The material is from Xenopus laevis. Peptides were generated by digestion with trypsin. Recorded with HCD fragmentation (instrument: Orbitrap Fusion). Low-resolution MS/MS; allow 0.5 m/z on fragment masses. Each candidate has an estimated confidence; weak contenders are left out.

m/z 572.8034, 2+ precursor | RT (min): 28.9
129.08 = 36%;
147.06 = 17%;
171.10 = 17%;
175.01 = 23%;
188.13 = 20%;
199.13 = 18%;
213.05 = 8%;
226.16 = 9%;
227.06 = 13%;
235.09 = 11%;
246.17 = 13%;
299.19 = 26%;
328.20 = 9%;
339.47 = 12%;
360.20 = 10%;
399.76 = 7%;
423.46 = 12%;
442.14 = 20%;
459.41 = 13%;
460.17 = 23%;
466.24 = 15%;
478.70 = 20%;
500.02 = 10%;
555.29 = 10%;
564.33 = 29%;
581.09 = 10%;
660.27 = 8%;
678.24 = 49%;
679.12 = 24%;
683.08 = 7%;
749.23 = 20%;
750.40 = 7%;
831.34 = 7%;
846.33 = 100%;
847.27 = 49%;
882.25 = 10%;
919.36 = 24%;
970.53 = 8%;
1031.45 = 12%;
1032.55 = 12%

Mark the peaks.
846.33: y8+
678.24: y6+
847.27: y8+ iso1
129.08: y1-H2O+
299.19: b3+
679.12: y6+ iso1
749.23: y7+
147.06: y1+
171.10: b2+
466.24: y4+
1031.45: y10+
581.09: y5+
660.27: y6-H2O+
970.53: a10+
750.40: y7+ iso1

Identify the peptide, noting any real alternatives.
IGQPAPDFTAK
Reliability: confident, 99%